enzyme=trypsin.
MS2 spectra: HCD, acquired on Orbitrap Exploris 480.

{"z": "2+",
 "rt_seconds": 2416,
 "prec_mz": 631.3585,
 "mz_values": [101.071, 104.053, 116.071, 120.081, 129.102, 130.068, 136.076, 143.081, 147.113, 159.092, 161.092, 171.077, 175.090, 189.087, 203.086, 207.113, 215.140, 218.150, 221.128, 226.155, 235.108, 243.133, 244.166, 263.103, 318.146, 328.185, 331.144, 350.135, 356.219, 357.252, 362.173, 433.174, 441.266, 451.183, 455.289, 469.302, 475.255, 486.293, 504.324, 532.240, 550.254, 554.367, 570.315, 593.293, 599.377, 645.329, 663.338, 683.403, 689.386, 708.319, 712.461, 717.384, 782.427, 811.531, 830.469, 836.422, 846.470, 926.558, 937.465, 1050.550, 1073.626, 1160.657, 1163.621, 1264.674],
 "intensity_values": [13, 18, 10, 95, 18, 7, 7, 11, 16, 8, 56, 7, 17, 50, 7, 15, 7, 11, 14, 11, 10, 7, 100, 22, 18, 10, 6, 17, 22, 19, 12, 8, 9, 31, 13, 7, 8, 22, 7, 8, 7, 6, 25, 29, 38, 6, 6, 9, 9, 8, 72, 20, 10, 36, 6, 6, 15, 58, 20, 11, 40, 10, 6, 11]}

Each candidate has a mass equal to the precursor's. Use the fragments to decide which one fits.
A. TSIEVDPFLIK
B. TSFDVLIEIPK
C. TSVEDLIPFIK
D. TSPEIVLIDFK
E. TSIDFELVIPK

B. Looking at matched b and y ions, we get 4 for A, 14 for B, 5 for C, 4 for D and 6 for E.

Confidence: near certain
Ions assigned: y2 244.166; Imm-F 120.081; y6 712.461; y8 926.558; a2 161.092; b2 189.087; y9 1073.626; y5 599.377; y7 811.531; b4 451.183; int. LIE 356.219; y4 486.293; int. FD 263.103; y3 357.252; b3-H2O 318.146; y1-H2O 129.102; int. SFD 350.135; y1 147.113; int. SF-CO 207.113; int. VLIE 455.289; int. FDV 362.173; y2-H2O 226.155; int. SF 235.108; y10 1160.657; int. DVL 328.185; int. FDVL 475.255; b5-H2O 532.240; b4-H2O 433.174; b5 550.254; b2-H2O 171.077; int. IE 243.133; int. IE-CO 215.140; int. LIEI 469.302; b6 663.338; b6-H2O 645.329
Another precursor seems to contribute: MAQWLTLITKDPYDAK (3+), giving b2 203.086; y2 218.150; b3 331.144; y5 593.293; y6 708.319; y7 836.422; y8 937.465; y9 1050.550; y11 1264.674